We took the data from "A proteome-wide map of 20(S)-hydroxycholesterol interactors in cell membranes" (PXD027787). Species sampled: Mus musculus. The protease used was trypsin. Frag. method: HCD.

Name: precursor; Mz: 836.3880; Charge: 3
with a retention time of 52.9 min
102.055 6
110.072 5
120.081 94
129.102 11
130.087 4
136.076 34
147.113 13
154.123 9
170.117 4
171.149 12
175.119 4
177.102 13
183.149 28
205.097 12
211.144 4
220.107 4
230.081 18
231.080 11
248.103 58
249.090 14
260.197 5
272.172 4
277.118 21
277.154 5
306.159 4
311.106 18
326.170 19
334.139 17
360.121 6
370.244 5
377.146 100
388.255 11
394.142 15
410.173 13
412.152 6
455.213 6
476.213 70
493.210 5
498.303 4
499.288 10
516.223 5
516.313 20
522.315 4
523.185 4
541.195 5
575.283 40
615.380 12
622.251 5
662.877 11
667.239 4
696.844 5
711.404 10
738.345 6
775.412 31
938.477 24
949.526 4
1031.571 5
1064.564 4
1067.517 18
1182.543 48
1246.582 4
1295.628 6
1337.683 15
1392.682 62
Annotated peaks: Imm-E 102.055 | Imm-F 120.081 | y1-H2O 129.102 | y1-NH3 130.087 | Imm-Y 136.076 | y1 147.113 | PI-CO internal 183.149 | PI internal 211.144 | a2 220.107 | M(+15.99)T-H2O internal 231.080 | b2 248.103 | M(+15.99)T internal 249.090 | y2 260.197 | FE internal 277.118 | YM(+15.99) internal 311.106 | PID internal 326.170 | y3-H2O 370.244 | b3 377.146 | y3 388.255 | YM(+15.99)T-H2O internal 394.142 | VYM(+15.99) internal 410.173 | YM(+15.99)T internal 412.152 | EPID internal 455.213 | b4 476.213 | y4-H2O 498.303 | y4-NH3 499.288 | C(+57.02)VQQ internal 516.223 | y4 516.313 | YM(+15.99)TE internal 541.195 | b5 575.283 | y5 615.380 | y11 2+ 696.844 | b6 738.345 | y6 775.412 | y7 938.477 | y8 1067.517 | y9 1182.543 | y10 1295.628 | y11 1392.682
Candidate peptides:
1) (+43.01)-GFEVVYM(+15.99)TEPIDEYC(+57.02)VQQLK, high, 90%
Modifications: carbamylation on the N-terminus, oxidation on M7 and carbamidomethylation on C15; Matched intensity: 82%; Backbone bonds with an ion: 16 of 19; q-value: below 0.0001; Measured neutral mass: 2506.142 Da